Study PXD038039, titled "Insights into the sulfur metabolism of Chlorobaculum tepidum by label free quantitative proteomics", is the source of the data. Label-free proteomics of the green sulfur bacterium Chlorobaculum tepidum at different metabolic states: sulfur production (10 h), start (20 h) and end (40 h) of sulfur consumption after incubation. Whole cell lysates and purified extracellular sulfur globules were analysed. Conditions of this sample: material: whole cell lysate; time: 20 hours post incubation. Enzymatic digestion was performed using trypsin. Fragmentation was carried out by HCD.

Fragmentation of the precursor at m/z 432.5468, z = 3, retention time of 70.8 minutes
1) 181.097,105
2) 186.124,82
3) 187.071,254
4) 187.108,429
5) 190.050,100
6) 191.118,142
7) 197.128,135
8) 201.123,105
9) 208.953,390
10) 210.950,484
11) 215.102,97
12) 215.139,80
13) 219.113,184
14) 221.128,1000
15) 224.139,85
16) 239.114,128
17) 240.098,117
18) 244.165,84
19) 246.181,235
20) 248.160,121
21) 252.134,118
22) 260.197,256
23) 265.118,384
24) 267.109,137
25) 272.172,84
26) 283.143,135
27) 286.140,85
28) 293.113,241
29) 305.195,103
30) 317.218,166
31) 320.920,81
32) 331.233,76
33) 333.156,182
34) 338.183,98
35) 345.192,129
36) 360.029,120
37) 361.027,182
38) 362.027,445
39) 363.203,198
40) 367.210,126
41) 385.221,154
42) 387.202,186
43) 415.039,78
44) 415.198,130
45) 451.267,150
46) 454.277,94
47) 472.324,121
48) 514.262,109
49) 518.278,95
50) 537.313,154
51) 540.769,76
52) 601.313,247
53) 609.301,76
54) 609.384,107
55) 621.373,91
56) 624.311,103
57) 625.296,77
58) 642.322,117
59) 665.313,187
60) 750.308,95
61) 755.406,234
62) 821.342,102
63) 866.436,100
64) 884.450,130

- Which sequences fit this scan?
  TFYELQEHTK
Confidence in the match: 99%

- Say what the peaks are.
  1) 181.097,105 ?
2) 186.124,82 ?
3) 187.071,254 ?
4) 187.108,429 ?
5) 190.050,100 ?
6) 191.118,142 ?
7) 197.128,135 ?
8) 201.123,105 ?
9) 208.953,390 ?
10) 210.950,484 ?
11) 215.102,97 ?
12) 215.139,80 ?
13) 219.113,184 ?
14) 221.128,1000 a2
15) 224.139,85 ?
16) 239.114,128 ?
17) 240.098,117 ?
18) 244.165,84 ?
19) 246.181,235 ?
20) 248.160,121 y2
21) 252.134,118 ?
22) 260.197,256 ?
23) 265.118,384 ?
24) 267.109,137 ?
25) 272.172,84 ?
26) 283.143,135 ?
27) 286.140,85 ?
28) 293.113,241 ?
29) 305.195,103 ?
30) 317.218,166 ?
31) 320.920,81 ?
32) 331.233,76 ?
33) 333.156,182 ?
34) 338.183,98 ?
35) 345.192,129 ?
36) 360.029,120 ?
37) 361.027,182 ?
38) 362.027,445 ?
39) 363.203,198 ?
40) 367.210,126 y3-18
41) 385.221,154 y3
42) 387.202,186 ?
43) 415.039,78 ?
44) 415.198,130 ?
45) 451.267,150 ?
46) 454.277,94 ?
47) 472.324,121 ?
48) 514.262,109 y4
49) 518.278,95 ?
50) 537.313,154 ?
51) 540.769,76 ?
52) 601.313,247 ?
53) 609.301,76 ?
54) 609.384,107 ?
55) 621.373,91 ?
56) 624.311,103 y5-18
57) 625.296,77 y5-17
58) 642.322,117 y5
59) 665.313,187 ?
60) 750.308,95 ?
61) 755.406,234 y6
62) 821.342,102 ?
63) 866.436,100 y7-18
64) 884.450,130 y7

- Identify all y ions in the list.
  y2, y3, y4, y5, y6 and y7.

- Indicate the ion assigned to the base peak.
  The peak at m/z 221.128 is assigned to a2, which represents the first 2 residues (TF), charge 1+, minus CO.

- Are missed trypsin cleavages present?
  It has none.

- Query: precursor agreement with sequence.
  Calculation gives m/z 432.5471, hence an error of -0.6 ppm.